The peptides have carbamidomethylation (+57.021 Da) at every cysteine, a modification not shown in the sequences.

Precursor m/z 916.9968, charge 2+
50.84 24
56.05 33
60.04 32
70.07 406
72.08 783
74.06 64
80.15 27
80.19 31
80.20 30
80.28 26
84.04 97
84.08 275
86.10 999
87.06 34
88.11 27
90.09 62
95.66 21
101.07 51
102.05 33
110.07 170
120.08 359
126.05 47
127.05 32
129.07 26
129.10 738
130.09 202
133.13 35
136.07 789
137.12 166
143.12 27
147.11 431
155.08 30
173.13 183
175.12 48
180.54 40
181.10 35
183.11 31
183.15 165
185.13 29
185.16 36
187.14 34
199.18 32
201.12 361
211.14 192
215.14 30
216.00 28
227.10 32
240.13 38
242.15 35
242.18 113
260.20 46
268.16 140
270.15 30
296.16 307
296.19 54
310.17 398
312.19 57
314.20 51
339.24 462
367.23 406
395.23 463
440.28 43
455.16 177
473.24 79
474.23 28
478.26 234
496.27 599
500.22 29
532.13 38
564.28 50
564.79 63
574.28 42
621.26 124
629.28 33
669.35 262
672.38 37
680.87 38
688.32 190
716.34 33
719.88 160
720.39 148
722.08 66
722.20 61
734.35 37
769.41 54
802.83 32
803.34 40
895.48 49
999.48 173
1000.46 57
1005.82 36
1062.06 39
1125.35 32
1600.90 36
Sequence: [-17.0265]-QAIVTPLKPVDNTYYK
Probability: 0.99
Modifications: cyclisation to pyroglutamate on the N-terminus
Elemental formula: C86H133N19O25
Monoisotopic mass: 1831.9720 Da
Precursor mass error: +3.8 ppm
Share of listed intensity explained: 79%
Bond coverage: 11 of 15
Protein match: Targeting protein for Xklp2 (TPX2, Q9ULW0)
Location: 68-83
Organism: Homo sapiens
Precursor neutral mass: 1831.979 Da
Order not fixed by the main ion series: Q1-I3, P6-L7, P9-V10
Assigned peaks: immonium P = 70.07 | immonium V = 72.08 | immonium T = 74.06 | a1 = 84.04 | immonium K-NH3 = 84.08 | immonium L/I = 86.10 | immonium N = 87.06 | immonium Q = 101.07 | y1-H2O = 129.10 | y1-NH3 = 130.09 | immonium Y = 136.07 | y1 = 147.11 | a2 = 155.08 | internal VT-CO = 173.13 | internal VT-H2O = 183.11 | internal PL-CO = 183.15 | internal AI = 185.13 | internal VT = 201.12 | internal PL = 211.14 | internal LK = 242.18 | a3 = 268.16 | b3 = 296.16 | y2 = 310.17 | internal TPL = 312.19 | internal IVT = 314.20 | internal PLK = 339.24 | a4 = 367.23 | b4 = 395.23 | internal TPLK = 440.28 | y3 = 473.24 | b5-H2O = 478.26 | b5 = 496.27 | y9²⁺ = 564.28 | y9²⁺ M+1 = 564.79 | y4 = 574.28 | y11²⁺ = 669.35 | b13²⁺ = 680.87 | y5 = 688.32 | y12²⁺ = 719.88 | y13²⁺ = 769.41 | y6 = 803.34 | y8 = 999.48

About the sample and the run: This sample is of Homo sapiens origin. Sample conditions: strain: U2OS; material: cells; method: SILAC labelling, Q Exactive. Fragmentation was done with HCD.